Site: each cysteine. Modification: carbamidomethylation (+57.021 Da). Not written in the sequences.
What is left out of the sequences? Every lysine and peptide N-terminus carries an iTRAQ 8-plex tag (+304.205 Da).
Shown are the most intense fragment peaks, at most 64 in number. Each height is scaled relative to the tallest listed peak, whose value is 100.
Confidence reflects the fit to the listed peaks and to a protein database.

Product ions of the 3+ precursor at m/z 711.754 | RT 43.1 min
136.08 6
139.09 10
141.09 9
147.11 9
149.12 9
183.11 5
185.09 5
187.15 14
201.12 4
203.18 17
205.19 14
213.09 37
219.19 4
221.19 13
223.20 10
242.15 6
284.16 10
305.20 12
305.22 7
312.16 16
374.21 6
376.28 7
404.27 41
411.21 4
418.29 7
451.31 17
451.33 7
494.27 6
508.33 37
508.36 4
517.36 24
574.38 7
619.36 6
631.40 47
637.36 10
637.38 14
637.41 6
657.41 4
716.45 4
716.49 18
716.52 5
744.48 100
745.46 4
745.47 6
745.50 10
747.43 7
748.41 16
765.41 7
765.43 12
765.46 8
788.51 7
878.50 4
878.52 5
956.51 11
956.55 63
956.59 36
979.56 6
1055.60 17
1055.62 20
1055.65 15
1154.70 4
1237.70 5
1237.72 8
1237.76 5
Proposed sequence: VLGGLPDVVTIQEGK (very high, 99%)
Molecular formula: C82[13C]14H165N23[15N]2O28; Intensity explained: 57%; Organism: Felis catus; Measured neutral mass: 2132.240 Da
Matched peaks:
136.08 6 unassigned
139.09 10 unassigned
141.09 9 unassigned
147.11 9 unassigned
149.12 9 unassigned
183.11 5 unassigned
185.09 5 int. PD-28
187.15 14 unassigned
201.12 4 unassigned
203.18 17 unassigned
205.19 14 unassigned
213.09 37 int. PD
219.19 4 unassigned
221.19 13 unassigned
223.20 10 unassigned
242.15 6 unassigned
284.16 10 unassigned
305.20 12 unassigned
305.22 7 unassigned
312.16 16 unassigned
374.21 6 y4-18^2+
376.28 7 a1
404.27 41 b1
411.21 4 unassigned
418.29 7 unassigned
451.31 17 y1
451.33 7 unassigned
494.27 6 unassigned
508.33 37 y2
508.36 4 unassigned
517.36 24 b2
574.38 7 b3
619.36 6 y3-18
631.40 47 b4
637.36 10 unassigned
637.38 14 y3
637.41 6 unassigned
657.41 4 unassigned
716.45 4 unassigned
716.49 18 a5
716.52 5 unassigned
744.48 100 b5
745.46 4 unassigned
745.47 6 unassigned
745.50 10 unassigned
747.43 7 y4-18
748.41 16 y4-17
765.41 7 unassigned
765.43 12 y4
765.46 8 unassigned
788.51 7 unassigned
878.50 4 unassigned
878.52 5 y5
956.51 11 unassigned
956.55 63 b7
956.59 36 unassigned
979.56 6 y6
1055.60 17 unassigned
1055.62 20 unassigned
1055.65 15 b8
1154.70 4 b9
1237.70 5 unassigned
1237.72 8 b10-18
1237.76 5 unassigned

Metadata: The biological material was derived from Felis catus. Digestion protease: trypsin. Instrument = TripleTOF 5600.